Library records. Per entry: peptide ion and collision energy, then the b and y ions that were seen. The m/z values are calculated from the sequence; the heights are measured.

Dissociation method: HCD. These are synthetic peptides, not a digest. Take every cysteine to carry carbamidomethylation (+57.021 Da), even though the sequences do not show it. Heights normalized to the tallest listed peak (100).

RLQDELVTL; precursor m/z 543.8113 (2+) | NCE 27
132.102 10 y1+
233.150 77 y2+
321.664 1 b5++
332.218 2 y3+
378.206 5 b6++
398.251 1 b3+
427.740 5 b7++
478.264 24 b8++
513.278 2 b4+
642.321 13 b5+
755.405 44 b6+
854.473 100 b7+
955.521 14 b8+

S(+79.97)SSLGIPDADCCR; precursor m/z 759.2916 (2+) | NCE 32
175.119 4 y1+
255.038 4 b2+
342.070 5 b3+
447.166 5 y7++
495.180 9 y3+
512.175 3 b5+
610.207 1 y4+
681.244 12 y5+
796.271 2 y6+
893.324 100 y7+
1006.408 4 y8+
1063.430 18 y9+
1176.514 3 y10+

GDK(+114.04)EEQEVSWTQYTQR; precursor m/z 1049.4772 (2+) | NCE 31
175.119 9 y1+
303.178 8 y2+
404.225 18 y3+
415.194 18 b3+
544.236 14 b4+
567.289 20 y4+
673.279 10 b5+
695.347 18 y5+
796.395 42 y6+
801.337 7 b6+
930.380 8 b7+
963.453 4 y14++
982.474 31 y7+
1020.966 1 y15++
1029.448 13 b8+
1069.506 100 y8+
1116.480 4 b9+
1168.575 38 y9+
1297.617 29 y10+
1302.560 3 b10+
1403.607 1 b11+
1425.676 21 y11+
1554.718 18 y12+
1683.761 9 y13+

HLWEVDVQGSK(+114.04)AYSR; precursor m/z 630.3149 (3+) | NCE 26
175.119 9 y1+
251.150 48 b2+
262.151 13 y2+
369.698 9 y5++
413.214 10 y6++
425.214 18 y3+
437.230 6 b3+
440.222 11 b7++
441.725 24 y7++
496.251 33 y4+
505.754 12 y8++
532.762 8 b9++
555.289 21 y9++
566.272 19 b4+
612.802 4 y10++
662.336 8 y11++
665.341 18 b5+
738.389 15 y5+
780.367 87 b6+
819.897 41 y13++
825.421 16 y6+
876.439 7 y14++
879.436 43 b7+
882.443 100 y7+
1007.495 15 b8+
1010.501 32 y8+
1064.516 4 b9+
1109.570 5 y9+

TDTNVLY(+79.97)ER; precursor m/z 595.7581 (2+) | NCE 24
175.119 5 y1+
217.082 18 b2+
304.162 5 y2+
318.130 8 b3+
432.173 10 b4+
487.721 18 y7++
531.241 25 b5+
545.234 3 y8++
547.191 33 y3+
644.325 4 b6+
660.275 100 y4+
759.344 30 y5+
873.387 23 y6+
974.434 22 y7+
1089.461 2 y8+

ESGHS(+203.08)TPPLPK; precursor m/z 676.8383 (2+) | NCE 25
147.113 2 y1+
244.166 100 y2+
411.162 18 b4+
540.290 6 y8++
551.355 60 y5+
568.801 12 y9++
612.317 6 y10++
652.403 17 y6+
802.321 5 b6+
942.514 13 y7+
1109.511 14 b9+

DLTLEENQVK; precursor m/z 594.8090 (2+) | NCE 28
147.113 9 y1+
229.118 46 b2+
246.181 6 y2+
330.166 32 b3+
374.240 3 y3+
430.230 5 y7++
443.250 3 b4+
480.753 12 y8++
488.283 13 y4+
572.293 3 b5+
617.325 31 y5+
746.368 100 y6+
859.452 61 y7+
960.500 64 y8+

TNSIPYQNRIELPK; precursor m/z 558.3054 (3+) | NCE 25
216.098 13 b2+
244.166 6 y2+
303.130 7 b3+
357.250 2 y3+
416.214 2 b4+
580.825 2 y9++
629.351 100 y10++
685.893 10 y11++
729.409 37 y12++
786.431 4 y13++

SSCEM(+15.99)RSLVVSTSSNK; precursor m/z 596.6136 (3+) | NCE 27
147.113 17 y1+
175.071 13 b2+
261.156 4 y2+
361.688 9 y7++
384.144 9 b6++
427.660 13 b7++
435.220 17 y4+
484.202 35 b8++
533.736 30 b9++
536.267 22 y5+
583.271 9 b10++
623.299 78 y6+
662.848 13 y12++
722.368 100 y7+
727.369 22 y13++
767.281 4 b6+
807.385 39 y14++
821.436 48 y8+
967.397 39 b8+
1066.466 22 b9+

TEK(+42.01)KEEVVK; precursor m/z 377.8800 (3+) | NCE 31
147.113 100 y1+
231.098 19 b2+
246.181 49 y2+
265.153 1 b4++
345.250 16 y3+
366.219 6 y6++
394.195 4 b6++
401.203 7 b3+
451.271 73 y7++
474.292 16 y4+
515.793 9 y8++
529.298 4 b4+
603.335 29 y5+
658.341 4 b5+
731.430 29 y6+
787.383 7 b6+
886.452 2 b7+

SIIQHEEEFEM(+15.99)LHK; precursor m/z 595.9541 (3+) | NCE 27
147.113 4 y1+
201.123 29 b2+
272.649 1 y4++
284.172 4 y2+
314.207 3 b3+
397.256 1 y3+
410.705 6 y6++
475.226 1 y7++
483.730 2 b8++
544.291 4 y4+
579.325 1 b5+
604.269 2 y9++
672.798 34 y10++
736.827 14 y11++
793.369 100 y12++
820.402 8 y6+
837.410 2 b7+
849.911 2 y13++
949.445 3 y7+
966.453 5 b8+
1078.487 2 y8+
1207.530 3 y9+
1344.589 2 y10+

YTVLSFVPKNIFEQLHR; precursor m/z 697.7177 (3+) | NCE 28
175.119 9 y1+
265.118 36 b2+
312.178 7 y2+
364.187 15 b3+
415.219 3 y6++
425.262 3 y3+
477.271 6 b4+
528.783 2 y8++
553.320 7 y4+
564.303 2 b5+
592.830 3 y9++
641.357 84 y10++
682.363 13 y5+
690.891 20 y11++
764.425 25 y12++
807.941 100 y13++
829.432 18 y6+
864.483 82 y14++
914.017 59 y15++
942.516 5 y7+
964.541 18 y16++
1056.558 8 y8+
1149.630 2 b10+
1184.653 2 y9+
1281.706 23 y10+

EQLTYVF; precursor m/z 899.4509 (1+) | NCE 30
258.108 100 b2+
265.155 22 y2+
371.193 34 b3+
472.240 22 b4+
635.304 11 b5+
734.372 5 b6+